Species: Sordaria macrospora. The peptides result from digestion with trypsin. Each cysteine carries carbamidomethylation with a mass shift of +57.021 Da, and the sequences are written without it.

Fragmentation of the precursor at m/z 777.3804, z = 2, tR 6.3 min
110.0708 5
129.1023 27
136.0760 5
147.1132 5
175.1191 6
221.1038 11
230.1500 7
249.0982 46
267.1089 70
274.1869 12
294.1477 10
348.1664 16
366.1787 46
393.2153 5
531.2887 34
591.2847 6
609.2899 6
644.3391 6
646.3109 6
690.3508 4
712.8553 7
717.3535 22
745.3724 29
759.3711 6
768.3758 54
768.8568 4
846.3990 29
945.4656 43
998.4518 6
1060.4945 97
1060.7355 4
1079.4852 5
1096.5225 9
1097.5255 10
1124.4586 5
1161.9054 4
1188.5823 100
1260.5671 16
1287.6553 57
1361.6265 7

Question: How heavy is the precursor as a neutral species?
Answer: Neutral mass = 2 × (m/z − 1.00728) = 1552.746 Da.

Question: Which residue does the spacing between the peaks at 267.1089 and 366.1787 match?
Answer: The two peaks differ by 99.0698; this matches valine (V), residue mass 99.0684.

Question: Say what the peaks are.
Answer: 175.1191 y_1; 274.1869 y_2; 531.2887 y_4; 646.3109 y_5; 717.3535 y_6; 846.3990 y_7; 945.4656 y_8; 1060.4945 y_9; 1188.5823 y_10; 1287.6553 y_11; 644.3391 y_11++; 712.8553 y_12++; 267.1089 b_2; 366.1787 b_3; 609.2899 b_5; 249.0982 b_2-H2O; 348.1664 b_3-H2O; 591.2847 b_5-H2O; 690.3508 b_6-H2O; 1361.6265 b_12-H2O; 768.3758 parent-H2O++; 768.8568 parent-NH3++; 110.0708 H immonium

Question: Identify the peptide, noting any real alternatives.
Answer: EHVKDVEADQEVR
Probability correct: 99%

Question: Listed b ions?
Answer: b2, b3 and b5.

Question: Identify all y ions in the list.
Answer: y1, y2, y4, y5, y6, y7, y8, y9, y10, y11 and y12.

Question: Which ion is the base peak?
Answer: The m/z 1188.5823 peak is y_10, meaning the last 10 residues (KDVEADQEVR), charge 1+.